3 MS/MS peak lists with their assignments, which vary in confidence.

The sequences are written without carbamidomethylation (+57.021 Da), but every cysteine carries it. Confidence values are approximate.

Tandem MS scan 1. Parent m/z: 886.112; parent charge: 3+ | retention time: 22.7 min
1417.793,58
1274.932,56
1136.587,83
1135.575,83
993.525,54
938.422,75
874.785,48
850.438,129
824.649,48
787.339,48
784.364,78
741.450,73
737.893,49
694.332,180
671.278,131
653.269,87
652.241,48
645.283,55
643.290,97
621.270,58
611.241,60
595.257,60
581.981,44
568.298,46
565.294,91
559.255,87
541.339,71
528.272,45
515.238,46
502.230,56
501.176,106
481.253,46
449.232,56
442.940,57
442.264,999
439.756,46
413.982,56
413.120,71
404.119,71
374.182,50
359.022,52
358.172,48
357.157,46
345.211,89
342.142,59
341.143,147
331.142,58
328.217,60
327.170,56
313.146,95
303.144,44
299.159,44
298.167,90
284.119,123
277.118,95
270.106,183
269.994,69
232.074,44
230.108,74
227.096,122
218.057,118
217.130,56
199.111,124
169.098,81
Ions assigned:
y3 +PTK: 345.211
y4 +P: 442.264
y5 +V: 541.339
y7 +SL: 741.450
y8^2 +H: 439.756
y10 +PC: 1135.575
y10^2: 568.298
y16^2: 850.438
b3 +GPD: 270.106
b4 +A: 341.143
b5 +C: 501.176
b7 +GI: 671.278
b8 +I: 784.364
b7-H2O: 653.269
b10-H2O: 938.422
int. AP: 169.098
int. CG: 218.057
int. AC: 232.074
int. CGI: 331.142
int. DACG: 404.119
int. PEGPLA: 565.294
int. PCHSLV: 694.332
y10 isotope: 1136.587
Top candidate: GPDACGIITAPEGPLAPCHSLVPPTK at M+1, very likely
Modified residues: only the fixed ones
Backbone bonds with an ion: 12 of 25
Measured neutral mass: 2655.314 Da (M+1 peak)
Residues the ladder does not order: G1-D3, G6-I7, T9-A10, P11-A16, P17-C18, S20-L21, P24-K26

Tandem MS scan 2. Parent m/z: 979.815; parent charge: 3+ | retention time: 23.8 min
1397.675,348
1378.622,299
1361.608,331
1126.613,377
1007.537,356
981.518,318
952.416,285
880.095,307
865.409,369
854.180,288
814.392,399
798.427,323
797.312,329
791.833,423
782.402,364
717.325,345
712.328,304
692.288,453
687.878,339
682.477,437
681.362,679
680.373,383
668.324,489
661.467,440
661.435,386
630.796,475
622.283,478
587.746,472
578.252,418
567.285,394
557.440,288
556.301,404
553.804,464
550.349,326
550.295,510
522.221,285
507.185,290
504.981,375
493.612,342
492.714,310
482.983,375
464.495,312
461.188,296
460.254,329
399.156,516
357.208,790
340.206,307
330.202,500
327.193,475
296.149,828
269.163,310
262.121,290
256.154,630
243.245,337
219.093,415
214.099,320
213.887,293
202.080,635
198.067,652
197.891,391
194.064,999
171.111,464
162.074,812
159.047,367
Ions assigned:
y4: 567.285
y5 +L: 680.373
y8 +LDV: 1007.537
y9^2 +V: 553.804
y12^2 +PGN: 687.878
Top candidate: VIGAM[Oxidation]GDSLTAGNGAGSSPGNVLDVLTQYR at M+1, toss-up; alternatively VIGAM[Oxidation]GDSLTAGN[Deamidated]GAGSSPGNVLDVLTQYR, long shot
The extra dalton could be deamidation or an isotope peak.
Measured neutral mass: 2936.423 Da (M+1 peak)

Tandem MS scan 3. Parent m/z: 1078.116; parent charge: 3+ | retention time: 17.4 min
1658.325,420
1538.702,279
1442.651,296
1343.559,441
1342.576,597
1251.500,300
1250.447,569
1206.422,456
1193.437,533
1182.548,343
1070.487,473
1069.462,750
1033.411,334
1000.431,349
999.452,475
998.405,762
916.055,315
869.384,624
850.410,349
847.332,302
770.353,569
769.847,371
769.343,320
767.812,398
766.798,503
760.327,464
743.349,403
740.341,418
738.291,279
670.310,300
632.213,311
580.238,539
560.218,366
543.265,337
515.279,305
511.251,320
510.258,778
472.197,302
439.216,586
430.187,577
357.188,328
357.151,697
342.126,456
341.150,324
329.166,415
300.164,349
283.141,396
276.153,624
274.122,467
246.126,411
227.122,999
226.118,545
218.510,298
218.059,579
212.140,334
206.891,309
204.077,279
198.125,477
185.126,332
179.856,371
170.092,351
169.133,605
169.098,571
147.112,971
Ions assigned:
y1 +K: 147.112
y2 +E: 276.153
y3 +Y: 439.216
y4 +A: 510.258
y6 +TE: 740.341
y7 +E: 869.384
y9 +AE: 1069.462
y10 +L: 1182.548
y11 +C: 1342.576
y13 +PV: 1538.702
y13^2: 769.847
b2 +AP: 169.098
b5 +SSS: 430.187
b6 +L: 543.265
b8 +GC: 760.327
b11 +SEG: 1033.411
b12 +C: 1193.437
b13 +G: 1250.447
a6: 515.279
y13^2 isotope: 770.353
Top candidate: APSSSLGCSEGCGPQGCPVCLAEETEAYEK at M+2, very likely
Modified residues: only the fixed ones
Backbone bonds with an ion: 17 of 29
Measured neutral mass: 3231.326 Da (M+2 peak)
Residues the ladder does not order: A1-P2, G7-C8, S9-G11, P14-C17, P18-V19, A22-E23, T25-E26

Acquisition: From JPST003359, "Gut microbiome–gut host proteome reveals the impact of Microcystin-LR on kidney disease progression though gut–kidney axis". The study asks how the cyanotoxin microcystin-LR affects chronic kidney disease progression through the gut–kidney axis, using gut microbiome and gut host proteome profiling. Animals were in four groups: control, microcystin-LR exposure, adenine-induced kidney disease, and adenine plus microcystin-LR, with repeat injections per animal. Peptides were produced with trypsin as the protease.